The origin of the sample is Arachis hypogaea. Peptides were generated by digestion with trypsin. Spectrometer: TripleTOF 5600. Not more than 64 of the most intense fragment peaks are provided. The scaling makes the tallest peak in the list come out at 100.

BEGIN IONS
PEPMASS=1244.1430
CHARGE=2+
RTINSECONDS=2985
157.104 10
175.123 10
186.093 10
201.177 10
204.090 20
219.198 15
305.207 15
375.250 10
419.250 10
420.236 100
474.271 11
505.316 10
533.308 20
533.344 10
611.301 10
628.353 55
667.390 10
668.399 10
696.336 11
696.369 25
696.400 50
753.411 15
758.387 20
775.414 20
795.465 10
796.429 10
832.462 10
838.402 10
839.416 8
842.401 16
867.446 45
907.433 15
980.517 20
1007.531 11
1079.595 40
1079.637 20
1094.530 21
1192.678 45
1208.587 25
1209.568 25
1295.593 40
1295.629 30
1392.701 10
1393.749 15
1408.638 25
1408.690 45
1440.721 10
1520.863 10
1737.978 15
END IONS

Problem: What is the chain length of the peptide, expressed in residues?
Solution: Length: 21 residues.

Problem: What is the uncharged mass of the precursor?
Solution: Computed: 2486.271 Da. Method: (m/z − 1.00728) × 2.

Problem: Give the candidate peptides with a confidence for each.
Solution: (+304.21)-DLYGNIVLSGGSTMFPGIADR - 99%

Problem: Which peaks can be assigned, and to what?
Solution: 420.236 (b1); 628.353 (y6); 696.400 (b3); 867.446 (b5); 1408.690 (y14); 1192.678 (b8); 1079.595 (b7); 1295.593 (y13); 1208.587 (y12); 1094.530 (y10); 758.387 (y7-NH3); 980.517 (b6); 775.414 (y7); 753.411 (b4); 1393.749 (b11); 696.336 (y14-NH3(2+)); 474.271 (y4); 668.399 (a3)

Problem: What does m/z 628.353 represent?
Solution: For m/z 628.353, the assignment is y6: the last 6 residues (PGIADR), charge 1+.

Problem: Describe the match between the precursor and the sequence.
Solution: The expected m/z is 1244.1464, making the error -2.7 ppm.